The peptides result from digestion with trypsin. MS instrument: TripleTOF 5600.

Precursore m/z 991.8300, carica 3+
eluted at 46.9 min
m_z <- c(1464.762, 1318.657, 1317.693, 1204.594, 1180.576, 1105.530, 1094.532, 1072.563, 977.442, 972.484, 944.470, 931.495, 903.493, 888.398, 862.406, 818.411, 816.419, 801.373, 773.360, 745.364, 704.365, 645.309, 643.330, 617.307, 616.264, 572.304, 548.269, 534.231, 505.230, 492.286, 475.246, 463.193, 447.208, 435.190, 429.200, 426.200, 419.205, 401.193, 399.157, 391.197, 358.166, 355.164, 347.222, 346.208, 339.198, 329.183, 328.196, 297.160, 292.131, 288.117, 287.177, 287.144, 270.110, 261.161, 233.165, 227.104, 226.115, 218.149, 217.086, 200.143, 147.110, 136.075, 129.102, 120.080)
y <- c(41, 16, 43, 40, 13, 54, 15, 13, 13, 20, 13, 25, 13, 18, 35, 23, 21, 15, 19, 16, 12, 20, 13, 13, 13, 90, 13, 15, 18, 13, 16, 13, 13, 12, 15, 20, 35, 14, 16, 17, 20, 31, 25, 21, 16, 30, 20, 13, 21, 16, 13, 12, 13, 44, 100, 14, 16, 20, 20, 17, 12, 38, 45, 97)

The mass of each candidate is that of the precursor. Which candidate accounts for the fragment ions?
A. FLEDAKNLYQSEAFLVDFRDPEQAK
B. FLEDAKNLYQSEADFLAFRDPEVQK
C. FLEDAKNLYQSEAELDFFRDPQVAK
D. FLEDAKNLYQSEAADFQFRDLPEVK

A, namely FLEDAKNLYQSEAFLVDFRDPEQAK.

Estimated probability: 0.99
Annotated peaks:
- 233.165: a2
- 120.080: imm. F
- 572.304: y5
- 1105.530: y9
- 129.102: y1-18
- 261.161: b2
- 1317.693: y11
- 1464.762: y12
- 1204.594: y10
- 136.075: imm. Y
- 419.205: int. DFR
- 355.164: int. PEQ
- 329.183: y3-17
- 931.495: b8
- 818.411: b7
- 292.131: int. YQ
- 346.208: y3
- 218.149: y2
- 972.484: y8-18
- 328.196: y3-18
- 426.200: int. PEQA
- 505.230: b4
- 391.197: int. NLY
- 475.246: y4
- 1094.532: b9
- 801.373: b7-17
- 534.231: int. DFRD
- 429.200: int. LEDA
- 227.104: int. PE
- 401.193: b7-17^2
- 903.493: a8
- 147.110: y1
- 704.365: b6
- 435.190: int. SEAF